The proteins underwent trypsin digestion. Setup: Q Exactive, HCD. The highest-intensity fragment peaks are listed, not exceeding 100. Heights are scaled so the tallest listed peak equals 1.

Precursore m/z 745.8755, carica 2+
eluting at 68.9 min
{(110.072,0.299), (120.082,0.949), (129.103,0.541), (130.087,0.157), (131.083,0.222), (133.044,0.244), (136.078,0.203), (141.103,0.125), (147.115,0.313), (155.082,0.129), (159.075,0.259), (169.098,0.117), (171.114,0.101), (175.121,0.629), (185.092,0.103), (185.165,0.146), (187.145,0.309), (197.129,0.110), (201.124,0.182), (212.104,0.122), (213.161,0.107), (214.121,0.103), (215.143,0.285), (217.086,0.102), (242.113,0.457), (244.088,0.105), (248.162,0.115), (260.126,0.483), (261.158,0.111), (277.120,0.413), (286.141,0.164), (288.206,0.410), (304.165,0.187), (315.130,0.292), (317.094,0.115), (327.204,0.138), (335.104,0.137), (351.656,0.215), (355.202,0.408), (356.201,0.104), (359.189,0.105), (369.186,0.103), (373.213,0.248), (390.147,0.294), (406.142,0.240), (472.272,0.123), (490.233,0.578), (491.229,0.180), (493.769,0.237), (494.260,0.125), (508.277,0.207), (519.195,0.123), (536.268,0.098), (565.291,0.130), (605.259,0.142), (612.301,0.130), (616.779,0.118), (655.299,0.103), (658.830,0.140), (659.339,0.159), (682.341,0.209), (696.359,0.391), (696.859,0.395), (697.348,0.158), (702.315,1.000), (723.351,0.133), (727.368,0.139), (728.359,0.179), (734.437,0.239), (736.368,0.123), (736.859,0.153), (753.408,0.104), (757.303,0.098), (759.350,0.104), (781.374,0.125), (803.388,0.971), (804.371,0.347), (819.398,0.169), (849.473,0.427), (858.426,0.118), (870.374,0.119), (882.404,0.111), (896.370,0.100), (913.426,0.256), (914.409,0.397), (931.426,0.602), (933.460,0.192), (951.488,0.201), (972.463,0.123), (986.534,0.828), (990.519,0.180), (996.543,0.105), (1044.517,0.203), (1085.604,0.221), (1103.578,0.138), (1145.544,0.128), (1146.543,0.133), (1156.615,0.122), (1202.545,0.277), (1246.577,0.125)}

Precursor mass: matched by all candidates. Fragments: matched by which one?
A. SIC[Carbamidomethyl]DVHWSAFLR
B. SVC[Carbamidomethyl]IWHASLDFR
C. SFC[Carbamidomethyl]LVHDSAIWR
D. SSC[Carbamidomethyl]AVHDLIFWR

Candidate D.

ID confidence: firm, 99%
Fragment annotation:
ion	m/z
imm. F	120.08
y7	986.53
y1	175.12
y6	849.47
imm. H	110.07
imm. C(cam)	133.04
b4	406.14
y5	734.44
y7++	493.77
y8	1085.60
y3	508.28
prec-H2O++	736.86
y10++	658.83
b3	335.10
y9	1156.62
b8	870.37
b3-H2O	317.09
b7	757.30